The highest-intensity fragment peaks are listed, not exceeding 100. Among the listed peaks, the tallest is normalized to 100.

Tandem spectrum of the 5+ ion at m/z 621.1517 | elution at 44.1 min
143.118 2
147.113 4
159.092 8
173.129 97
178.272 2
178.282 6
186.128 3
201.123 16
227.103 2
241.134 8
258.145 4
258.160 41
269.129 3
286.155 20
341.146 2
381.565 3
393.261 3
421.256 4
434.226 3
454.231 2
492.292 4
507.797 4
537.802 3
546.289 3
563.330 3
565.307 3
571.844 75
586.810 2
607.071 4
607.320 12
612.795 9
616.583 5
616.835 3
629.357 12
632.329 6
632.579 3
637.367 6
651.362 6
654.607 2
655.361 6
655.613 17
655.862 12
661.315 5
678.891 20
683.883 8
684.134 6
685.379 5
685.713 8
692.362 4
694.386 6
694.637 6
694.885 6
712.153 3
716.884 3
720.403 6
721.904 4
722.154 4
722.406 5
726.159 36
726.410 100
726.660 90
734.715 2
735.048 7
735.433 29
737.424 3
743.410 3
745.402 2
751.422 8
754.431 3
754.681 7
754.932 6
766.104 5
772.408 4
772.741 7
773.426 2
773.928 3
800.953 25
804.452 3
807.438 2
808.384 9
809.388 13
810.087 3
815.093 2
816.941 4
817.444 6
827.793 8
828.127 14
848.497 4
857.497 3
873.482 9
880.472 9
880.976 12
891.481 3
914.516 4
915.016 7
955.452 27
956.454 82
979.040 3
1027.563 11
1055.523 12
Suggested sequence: SLGLIHADLKPENIMLVDPVRQPYRVK [99%]
Modifications: none; Calculated mass: 3100.7219 Da
Fragment annotation: 147.113 y1, 173.129 a2, 201.123 b2, 258.145 b3, 341.146 internal-PEN, 381.565 y9+++, 421.256 internal-GLIH, 454.231 internal-PENI, 563.330 y9-NH3++, 571.844 y9++, 629.357 y10++, 678.891 y11++, 685.379 y17+++, 685.713 y17+++ isotope, 694.885 b13++, 735.433 y12++, 751.422 b14++, 773.426 y6-NH3, 800.953 y13++, 807.438 b8, 816.941 b15++, 817.444 b15++ isotope, 827.793 y21+++, 828.127 y21+++ isotope, 848.497 y14-H2O++, 857.497 y14++, 873.482 b16++, 914.516 y15++, 915.016 y15++ isotope, 979.040 y16++, 1027.563 y17++
Another precursor seems to contribute: WVFFDDANVK [z=2] - 286.155 b2, 546.289 y5, 661.315 y6, 808.384 y7, 955.452 y8

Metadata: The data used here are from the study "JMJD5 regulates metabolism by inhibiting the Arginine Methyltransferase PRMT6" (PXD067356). Organisms in this study: Homo sapiens and Mus musculus. Sample details: genotype: JMJD5 wild type. Proteolysis: trypsin. Instrument used: Orbitrap Fusion Lumos. Fragmentation used: HCD.